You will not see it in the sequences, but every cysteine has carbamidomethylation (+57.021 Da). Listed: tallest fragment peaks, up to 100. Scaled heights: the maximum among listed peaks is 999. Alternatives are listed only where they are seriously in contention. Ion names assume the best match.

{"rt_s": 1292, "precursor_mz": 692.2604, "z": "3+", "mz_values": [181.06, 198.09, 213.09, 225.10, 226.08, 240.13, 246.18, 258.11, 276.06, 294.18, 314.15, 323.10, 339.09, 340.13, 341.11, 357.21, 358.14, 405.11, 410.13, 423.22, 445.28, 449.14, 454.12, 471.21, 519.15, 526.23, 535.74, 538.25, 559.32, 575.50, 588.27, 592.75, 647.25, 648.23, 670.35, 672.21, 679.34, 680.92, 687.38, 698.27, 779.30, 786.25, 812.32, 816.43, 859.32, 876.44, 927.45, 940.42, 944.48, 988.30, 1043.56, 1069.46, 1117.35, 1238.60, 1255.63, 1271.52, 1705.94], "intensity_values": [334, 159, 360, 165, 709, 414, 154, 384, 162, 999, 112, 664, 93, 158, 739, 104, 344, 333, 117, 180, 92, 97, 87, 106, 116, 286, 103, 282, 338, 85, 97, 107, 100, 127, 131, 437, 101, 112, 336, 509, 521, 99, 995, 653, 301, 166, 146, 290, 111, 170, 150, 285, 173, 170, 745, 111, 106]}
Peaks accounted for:
  294.18 y2
  423.22 y3
  538.25 y4
  698.27 y5
  812.32 y6
  940.42 y7
  1069.46 y8
  592.75 y9^2
  1271.52 y10
  779.30 y13^2
  859.32 y14^2
  358.14 b3
  526.23 y8-18^2
  225.10 b2-18
  226.08 b2-17
  340.13 b3-18
  341.11 b3-17
  672.21 b6-18
  786.25 b7-18
  988.30 b9-18
  1117.35 b10-18
  276.06 internal DC
  405.11 internal CDE
  519.15 internal NCDE
Match: QNDCGDNSDEKNCDEFK
Confidence: near certain, 99%
Modifications: only the fixed ones; Formula: C79H119N25O37S2; Calculated monoisotopic mass: 2073.7640 Da; Backbone bonds with an ion: 11 of 16; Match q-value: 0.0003; Source protein: Complement component C6 (CO6, C0H9G0); Residues: 161-177; Measured neutral mass: 2073.759 Da; Residues the ladder does not order: Q1-D3, G5-N7, F16-K17

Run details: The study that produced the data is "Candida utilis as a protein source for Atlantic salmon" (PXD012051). The specimen is from Salmo salar. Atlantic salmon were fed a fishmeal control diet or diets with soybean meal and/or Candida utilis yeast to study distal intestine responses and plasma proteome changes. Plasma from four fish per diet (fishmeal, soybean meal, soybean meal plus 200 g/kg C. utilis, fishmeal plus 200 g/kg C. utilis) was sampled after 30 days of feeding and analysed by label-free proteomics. Conditions of this sample: material: blood plasma. The protein sample was treated with trypsin for digestion. Spectrometer: Q Exactive.